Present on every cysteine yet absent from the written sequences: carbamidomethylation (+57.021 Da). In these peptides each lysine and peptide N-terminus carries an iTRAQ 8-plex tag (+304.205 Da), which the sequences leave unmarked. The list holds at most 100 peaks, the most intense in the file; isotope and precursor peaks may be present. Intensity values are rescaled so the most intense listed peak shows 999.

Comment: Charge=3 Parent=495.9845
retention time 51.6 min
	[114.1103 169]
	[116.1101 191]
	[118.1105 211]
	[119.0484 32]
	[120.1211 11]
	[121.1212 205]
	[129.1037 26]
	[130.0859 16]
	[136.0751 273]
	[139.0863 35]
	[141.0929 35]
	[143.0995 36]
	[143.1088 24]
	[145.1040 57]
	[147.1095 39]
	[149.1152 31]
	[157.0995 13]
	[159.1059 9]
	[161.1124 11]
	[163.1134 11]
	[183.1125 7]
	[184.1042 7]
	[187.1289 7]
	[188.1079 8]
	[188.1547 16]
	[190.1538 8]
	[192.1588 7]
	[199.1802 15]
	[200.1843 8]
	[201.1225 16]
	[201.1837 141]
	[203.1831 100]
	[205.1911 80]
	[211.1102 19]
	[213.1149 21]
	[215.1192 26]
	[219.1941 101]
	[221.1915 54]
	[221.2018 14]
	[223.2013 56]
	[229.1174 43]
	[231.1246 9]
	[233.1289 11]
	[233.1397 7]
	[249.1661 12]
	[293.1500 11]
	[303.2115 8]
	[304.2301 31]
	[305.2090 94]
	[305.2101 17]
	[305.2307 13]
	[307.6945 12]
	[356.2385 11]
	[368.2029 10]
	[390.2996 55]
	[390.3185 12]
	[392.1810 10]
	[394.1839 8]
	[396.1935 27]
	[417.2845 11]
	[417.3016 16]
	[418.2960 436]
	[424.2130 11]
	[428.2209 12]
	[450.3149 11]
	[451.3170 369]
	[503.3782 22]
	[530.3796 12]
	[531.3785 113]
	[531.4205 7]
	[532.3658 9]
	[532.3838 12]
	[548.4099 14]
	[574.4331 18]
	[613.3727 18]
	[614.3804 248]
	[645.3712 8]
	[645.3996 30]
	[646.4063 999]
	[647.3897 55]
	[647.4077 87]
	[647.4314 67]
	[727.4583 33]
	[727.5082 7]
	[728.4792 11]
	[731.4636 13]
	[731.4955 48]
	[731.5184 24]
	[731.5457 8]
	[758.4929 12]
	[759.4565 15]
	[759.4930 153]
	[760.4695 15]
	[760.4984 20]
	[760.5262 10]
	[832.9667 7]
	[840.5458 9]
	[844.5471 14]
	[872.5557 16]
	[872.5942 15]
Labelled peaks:
y1: 451.32
y2: 614.38
y2^2: 307.69
y3: 727.46
y4: 840.55
b1: 418.30
b2: 531.38
b3: 646.41
b4: 759.49
a1: 390.30
a4: 731.50
internal-LD-28: 201.12
internal-LD: 229.12
imm(Y): 136.08
intact tag: 305.21
reporter ion: 114.11
reporter ion: 116.11
reporter ion: 118.11
reporter ion: 120.12
reporter ion: 121.12
b2 isotope: 532.38
b3 isotope: 647.41
b4 isotope: 760.50
Proposed sequence: LLDLLYK
ID confidence: confident, 98%
PTMs: only the fixed ones
Precursor error: -7.5 ppm
Explained intensity: 67%
Bonds covered: 6 of 6
Taxon: Felis catus
Precursor neutral mass: 1484.932 Da

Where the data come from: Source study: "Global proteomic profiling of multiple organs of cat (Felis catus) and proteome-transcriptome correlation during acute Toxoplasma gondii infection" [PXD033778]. The sample comes from Felis catus. Protease used: trypsin. The experiment used TripleTOF 5600 as its mass spectrometer.